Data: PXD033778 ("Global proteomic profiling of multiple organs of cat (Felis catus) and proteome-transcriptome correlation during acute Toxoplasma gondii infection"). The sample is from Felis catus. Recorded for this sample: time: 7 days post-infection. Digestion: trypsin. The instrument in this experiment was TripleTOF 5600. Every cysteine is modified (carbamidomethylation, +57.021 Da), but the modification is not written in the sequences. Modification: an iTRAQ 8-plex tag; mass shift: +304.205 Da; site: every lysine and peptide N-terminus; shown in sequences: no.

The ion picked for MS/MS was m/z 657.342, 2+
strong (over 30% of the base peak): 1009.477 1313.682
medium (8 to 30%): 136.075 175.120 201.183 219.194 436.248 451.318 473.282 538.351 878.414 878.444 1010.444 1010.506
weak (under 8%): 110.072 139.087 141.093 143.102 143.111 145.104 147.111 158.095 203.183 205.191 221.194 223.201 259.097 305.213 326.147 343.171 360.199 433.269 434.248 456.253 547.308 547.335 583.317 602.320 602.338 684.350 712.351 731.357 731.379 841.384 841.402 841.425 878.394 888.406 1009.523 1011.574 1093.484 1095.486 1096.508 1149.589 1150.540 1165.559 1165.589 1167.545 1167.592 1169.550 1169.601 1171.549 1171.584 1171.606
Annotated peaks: 158.10 y1-NH3, 175.12 y1, 343.17 y3-NH3, 360.20 y3, 436.25 b1, 456.25 y4-NH3, 473.28 y4, 583.32 b2, 602.32 y5, 712.35 b3, 731.36 y6, 841.40 b4, 878.44 y7, 1313.68 prec
Leading candidate: MFEELGQR
Estimated probability: 99%
PTMs: only the fixed ones
Intensity explained: 39%
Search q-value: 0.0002
Protein: Heat shock protein 105 kDa (HSPA4L, A0ABI7YCK3)
Residues: 737-744
Measured neutral mass: 1312.669 Da
Stretches of unproven order: G6-Q7